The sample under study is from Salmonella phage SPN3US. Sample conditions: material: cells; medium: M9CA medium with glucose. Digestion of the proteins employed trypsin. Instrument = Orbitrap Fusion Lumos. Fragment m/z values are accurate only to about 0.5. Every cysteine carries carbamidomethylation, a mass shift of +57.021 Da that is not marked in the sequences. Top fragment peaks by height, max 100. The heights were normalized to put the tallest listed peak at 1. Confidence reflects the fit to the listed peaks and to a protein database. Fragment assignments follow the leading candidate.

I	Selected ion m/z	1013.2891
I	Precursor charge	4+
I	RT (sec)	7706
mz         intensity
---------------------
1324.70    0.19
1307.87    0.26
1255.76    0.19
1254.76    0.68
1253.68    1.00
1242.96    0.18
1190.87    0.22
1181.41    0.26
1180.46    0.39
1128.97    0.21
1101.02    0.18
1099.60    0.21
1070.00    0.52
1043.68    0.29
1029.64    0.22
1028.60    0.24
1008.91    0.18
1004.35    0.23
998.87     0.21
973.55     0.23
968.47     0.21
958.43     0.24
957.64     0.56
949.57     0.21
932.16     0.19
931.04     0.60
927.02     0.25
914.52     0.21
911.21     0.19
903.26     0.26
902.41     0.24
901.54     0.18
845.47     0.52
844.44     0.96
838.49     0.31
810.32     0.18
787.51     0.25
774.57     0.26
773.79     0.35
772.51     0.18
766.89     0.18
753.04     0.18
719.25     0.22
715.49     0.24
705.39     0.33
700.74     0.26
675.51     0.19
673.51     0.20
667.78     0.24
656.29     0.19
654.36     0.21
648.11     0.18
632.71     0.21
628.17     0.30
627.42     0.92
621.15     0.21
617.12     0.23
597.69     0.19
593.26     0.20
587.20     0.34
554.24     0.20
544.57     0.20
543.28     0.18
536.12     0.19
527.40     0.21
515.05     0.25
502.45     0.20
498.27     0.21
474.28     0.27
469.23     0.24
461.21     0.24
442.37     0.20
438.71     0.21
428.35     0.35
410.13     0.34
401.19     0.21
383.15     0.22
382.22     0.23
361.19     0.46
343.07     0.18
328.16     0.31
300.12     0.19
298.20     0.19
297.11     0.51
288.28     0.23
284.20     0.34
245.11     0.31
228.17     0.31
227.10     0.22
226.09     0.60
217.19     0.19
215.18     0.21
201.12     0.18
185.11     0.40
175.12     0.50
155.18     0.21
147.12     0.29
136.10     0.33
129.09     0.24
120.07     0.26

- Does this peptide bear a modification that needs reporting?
  No, none to report.

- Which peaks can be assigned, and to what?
  y1+ = 175.12 | y3+ = 361.19 | y4+ = 474.28 | y5+ = 587.20 | y7+ = 787.51 | y8+ = 844.44 | y9+ = 957.64 | y10+ = 1028.60 | y11+ = 1099.60 | y13+ = 1253.68 | y14+ = 1324.70 | b6+ = 772.51 | b9+ = 1043.68 | b10+ = 1180.46 | b12++ = 667.78 | b14++ = 773.79 | b16++ = 902.41 | b17++ = 931.04 | b19++ = 1070.00 | a1+ = 129.09 | y13++ or b5-NH3+ = 627.42 | precursor-H2O++++ = 1008.91 | imm F = 120.07 | imm Y = 136.10 | y8+ iso1 = 845.47 | b10+ iso1 = 1181.41 | y13+ iso1 = 1254.76

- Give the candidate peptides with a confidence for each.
  RLNLFQLSAHPGIVQEGYDETDEIAPGAALGSLLLSVR - firm

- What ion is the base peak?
  The m/z 1253.68 peak is y13+, meaning the last 13 residues (PGAALGSLLLSVR), charge 1+.